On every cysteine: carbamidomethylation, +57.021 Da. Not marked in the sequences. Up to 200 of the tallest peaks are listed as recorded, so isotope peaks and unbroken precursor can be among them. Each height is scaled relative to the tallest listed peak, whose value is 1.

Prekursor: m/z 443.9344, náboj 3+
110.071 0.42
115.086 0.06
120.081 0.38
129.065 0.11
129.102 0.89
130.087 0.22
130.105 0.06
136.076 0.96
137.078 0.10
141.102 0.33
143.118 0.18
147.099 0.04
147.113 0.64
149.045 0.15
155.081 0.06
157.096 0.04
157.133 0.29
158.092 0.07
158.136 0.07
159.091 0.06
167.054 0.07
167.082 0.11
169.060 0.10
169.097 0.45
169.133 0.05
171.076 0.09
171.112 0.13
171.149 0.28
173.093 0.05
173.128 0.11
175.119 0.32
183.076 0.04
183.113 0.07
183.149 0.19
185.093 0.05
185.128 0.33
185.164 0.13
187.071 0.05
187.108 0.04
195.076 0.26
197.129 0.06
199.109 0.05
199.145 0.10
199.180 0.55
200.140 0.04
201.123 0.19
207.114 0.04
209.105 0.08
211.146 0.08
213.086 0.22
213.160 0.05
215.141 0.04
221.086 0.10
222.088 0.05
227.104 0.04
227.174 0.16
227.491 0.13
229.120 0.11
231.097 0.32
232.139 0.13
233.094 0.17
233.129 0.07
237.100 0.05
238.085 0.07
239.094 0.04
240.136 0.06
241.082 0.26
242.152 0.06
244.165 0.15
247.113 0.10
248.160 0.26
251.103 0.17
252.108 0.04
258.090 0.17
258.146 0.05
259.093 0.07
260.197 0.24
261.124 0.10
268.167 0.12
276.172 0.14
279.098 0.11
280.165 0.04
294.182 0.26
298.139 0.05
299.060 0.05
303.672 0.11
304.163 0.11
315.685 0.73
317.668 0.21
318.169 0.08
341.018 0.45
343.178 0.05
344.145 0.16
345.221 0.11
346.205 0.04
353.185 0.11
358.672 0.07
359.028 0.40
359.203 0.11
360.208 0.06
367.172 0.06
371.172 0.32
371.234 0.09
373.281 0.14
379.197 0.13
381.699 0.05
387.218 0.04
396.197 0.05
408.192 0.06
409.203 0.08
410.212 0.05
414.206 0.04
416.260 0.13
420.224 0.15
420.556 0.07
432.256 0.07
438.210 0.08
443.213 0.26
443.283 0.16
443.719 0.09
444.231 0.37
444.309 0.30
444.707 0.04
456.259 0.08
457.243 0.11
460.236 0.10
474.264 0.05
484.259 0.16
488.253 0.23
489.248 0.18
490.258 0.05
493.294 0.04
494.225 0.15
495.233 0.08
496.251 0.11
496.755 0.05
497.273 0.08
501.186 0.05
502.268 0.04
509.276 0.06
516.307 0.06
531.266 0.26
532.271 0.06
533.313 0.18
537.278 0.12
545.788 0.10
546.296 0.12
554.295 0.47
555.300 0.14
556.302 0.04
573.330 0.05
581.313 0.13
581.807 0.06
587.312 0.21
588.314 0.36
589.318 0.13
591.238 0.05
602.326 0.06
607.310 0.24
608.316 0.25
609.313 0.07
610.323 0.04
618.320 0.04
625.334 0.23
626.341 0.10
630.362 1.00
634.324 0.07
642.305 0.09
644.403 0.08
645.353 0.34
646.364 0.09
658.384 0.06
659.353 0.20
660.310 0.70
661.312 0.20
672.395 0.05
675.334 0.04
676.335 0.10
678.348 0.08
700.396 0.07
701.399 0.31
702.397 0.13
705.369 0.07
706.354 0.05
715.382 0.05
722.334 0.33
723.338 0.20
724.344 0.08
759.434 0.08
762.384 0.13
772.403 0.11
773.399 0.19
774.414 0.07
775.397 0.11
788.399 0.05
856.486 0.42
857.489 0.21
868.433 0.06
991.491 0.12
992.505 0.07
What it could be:
1. VVFKPSVVQQAK (90%)
Mods: none | Calculated monoisotopic mass: 1328.7816 Da | Precursor mass error: -0.2 ppm | Precursor neutral mass: 1328.781 Da | Residues whose order the peaks leave open: F3-K4, Q10-A11
Interpreted peaks: immonium F = 120.081, y1-H2O = 129.102, y1-NH3 = 130.087, y1-H2O iso1 = 130.105, y1 = 147.113, a2 = 171.149, b2 = 199.145, y2-H2O = 200.140, y2-NH3 = 201.123, y4-NH3++ = 229.120, y3 = 346.205, y4-H2O = 456.259, y4-NH3 = 457.243, y4 = 474.264, y5 = 573.330, b6 = 658.384, y6 = 672.395, y7 = 759.434, y8 = 856.486, y8 iso1 = 857.489

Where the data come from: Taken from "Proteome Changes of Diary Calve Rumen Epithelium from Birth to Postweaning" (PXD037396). The sample comes from Bos taurus. Conditions of this sample: strain: Holstein; material: rumen epithelium. Proteins were subjected to digestion with trypsin. The mass spectrometer used was Q Exactive HF, with HCD as the fragmentation method.